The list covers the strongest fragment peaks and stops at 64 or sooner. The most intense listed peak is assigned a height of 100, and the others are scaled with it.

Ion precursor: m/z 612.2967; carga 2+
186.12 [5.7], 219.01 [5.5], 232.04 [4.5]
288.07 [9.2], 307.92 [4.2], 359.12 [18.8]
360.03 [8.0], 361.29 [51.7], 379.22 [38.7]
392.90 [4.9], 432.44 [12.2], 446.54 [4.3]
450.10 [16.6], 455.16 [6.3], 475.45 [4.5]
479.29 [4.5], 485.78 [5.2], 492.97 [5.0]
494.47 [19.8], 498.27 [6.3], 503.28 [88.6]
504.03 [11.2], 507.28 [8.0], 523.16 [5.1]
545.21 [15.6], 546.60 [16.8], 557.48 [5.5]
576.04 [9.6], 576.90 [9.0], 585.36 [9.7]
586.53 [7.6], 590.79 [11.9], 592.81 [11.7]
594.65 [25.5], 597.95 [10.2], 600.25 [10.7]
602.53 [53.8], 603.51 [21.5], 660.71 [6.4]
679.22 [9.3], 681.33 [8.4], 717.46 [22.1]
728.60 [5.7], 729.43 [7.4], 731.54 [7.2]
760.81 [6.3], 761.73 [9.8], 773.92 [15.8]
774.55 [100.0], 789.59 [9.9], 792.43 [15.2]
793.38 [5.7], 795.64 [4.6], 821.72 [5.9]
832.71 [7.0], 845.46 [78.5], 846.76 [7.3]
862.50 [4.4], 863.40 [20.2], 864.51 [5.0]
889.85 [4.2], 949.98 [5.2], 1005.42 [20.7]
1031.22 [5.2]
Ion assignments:
m/z 361.29: y3
m/z 432.44: y4
m/z 545.21: y5
m/z 717.46: y7
m/z 774.55: y8
m/z 845.46: y9
m/z 1005.42: y10
m/z 503.28: y10 2+
m/z 219.01: b2
m/z 379.22: b3
m/z 450.10: b4
m/z 507.28: b5
m/z 679.22: b7
m/z 792.43: b8
m/z 863.40: b9
m/z 494.47: y10-H2O 2+
m/z 479.29: a5
m/z 793.38: b8 isotope
m/z 864.51: b9 isotope
Possible peptides:
1. AFC(+57.02)AGGDIASVR	0.99
Modifications: carbamidomethylation on C3; Molecular formula: C51H82N16O17S; Calculated monoisotopic mass: 1222.5765 Da; Bond coverage: 7 of 11; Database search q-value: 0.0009; Measured neutral mass: 1222.579 Da

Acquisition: Sample details: organism: Thraustochytrium sp; strain: ATCC 26185; material: cells; treatment: NaCl 0 g/L. The proteins had been digested by trypsin. The method of fragmentation was CID. MS2 resolution: low (0.5 m/z tolerance).